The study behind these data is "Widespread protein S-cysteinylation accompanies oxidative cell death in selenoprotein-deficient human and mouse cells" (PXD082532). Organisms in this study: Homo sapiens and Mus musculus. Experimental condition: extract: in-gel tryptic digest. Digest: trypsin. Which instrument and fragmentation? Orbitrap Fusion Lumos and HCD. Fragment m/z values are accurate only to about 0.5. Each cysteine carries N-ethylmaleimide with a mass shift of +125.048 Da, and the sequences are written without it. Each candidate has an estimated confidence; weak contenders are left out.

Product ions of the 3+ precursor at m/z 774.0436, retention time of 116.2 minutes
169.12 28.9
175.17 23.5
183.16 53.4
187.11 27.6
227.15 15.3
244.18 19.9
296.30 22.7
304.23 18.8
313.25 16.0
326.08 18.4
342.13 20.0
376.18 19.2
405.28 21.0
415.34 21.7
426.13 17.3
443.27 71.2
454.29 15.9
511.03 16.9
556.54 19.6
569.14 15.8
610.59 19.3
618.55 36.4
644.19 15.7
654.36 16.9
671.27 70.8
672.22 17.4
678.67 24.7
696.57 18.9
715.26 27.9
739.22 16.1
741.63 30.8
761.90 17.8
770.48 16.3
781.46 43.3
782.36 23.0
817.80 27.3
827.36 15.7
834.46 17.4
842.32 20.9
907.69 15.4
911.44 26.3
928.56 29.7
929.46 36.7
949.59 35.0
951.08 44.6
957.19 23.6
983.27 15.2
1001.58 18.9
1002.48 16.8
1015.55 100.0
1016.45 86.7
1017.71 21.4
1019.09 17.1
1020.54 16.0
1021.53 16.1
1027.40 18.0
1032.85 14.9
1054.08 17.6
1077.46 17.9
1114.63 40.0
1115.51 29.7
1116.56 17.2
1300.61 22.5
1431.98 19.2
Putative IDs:
1. (+26)-VGIFLDYDAGEVSFYNVTER (80%)
2. another sequence or form (20%)
Precursor neutral mass: 2319.109 Da
Ions assigned: 175.17 -> y1; 183.16 -> b2; 296.30 -> b3; 304.23 -> y2; 405.28 -> y3; 415.34 -> a4; 443.27 -> b4; 556.54 -> b5; 618.55 -> y5; 770.48 -> b14++; 781.46 -> y6; 782.36 -> y6 13C; 834.46 -> b7; 911.44 -> y7-NH3; 928.56 -> y7; 949.59 -> b8 or b17-H2O++; 1015.55 -> y8; 1020.54 -> b9; 1077.46 -> b10; 1114.63 -> y9; 1115.51 -> y9 13C; 1300.61 -> y11